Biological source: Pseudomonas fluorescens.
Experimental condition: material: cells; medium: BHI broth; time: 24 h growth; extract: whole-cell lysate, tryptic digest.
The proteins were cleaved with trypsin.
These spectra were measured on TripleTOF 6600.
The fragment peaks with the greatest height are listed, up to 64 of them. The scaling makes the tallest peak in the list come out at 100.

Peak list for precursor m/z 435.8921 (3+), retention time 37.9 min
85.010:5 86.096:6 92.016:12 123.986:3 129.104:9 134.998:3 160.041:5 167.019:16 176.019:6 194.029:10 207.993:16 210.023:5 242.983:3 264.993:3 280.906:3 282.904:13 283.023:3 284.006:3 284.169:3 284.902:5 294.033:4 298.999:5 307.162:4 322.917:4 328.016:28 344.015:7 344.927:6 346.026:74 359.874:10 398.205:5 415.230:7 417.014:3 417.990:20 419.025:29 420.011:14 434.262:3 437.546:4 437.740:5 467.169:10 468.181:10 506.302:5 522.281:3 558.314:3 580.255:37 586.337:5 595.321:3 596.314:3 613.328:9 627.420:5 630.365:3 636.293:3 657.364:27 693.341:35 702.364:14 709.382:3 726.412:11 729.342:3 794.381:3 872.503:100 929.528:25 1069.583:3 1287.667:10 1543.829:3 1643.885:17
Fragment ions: 86.096 = L/I immonium, 398.205 = b4-NH3, 415.230 = b4, 467.169 = y3, 580.255 = y4, 595.321 = b6-H2O, 613.328 = b6, 693.341 = y5, 709.382 = b7-NH3, 726.412 = b7, 794.381 = y6
Proposed peptide: KSAQPTLIC[Carbamidomethyl]C[Carbamidomethyl]K, 99%
Modifications: carbamidomethylation on C9 and carbamidomethylation on C10
Molecular formula: C54H96N16O17S2
Explained intensity: 18%
Neutral mass: 1304.654 Da
Order not shown by the fragments: K1-Q4, C9-K11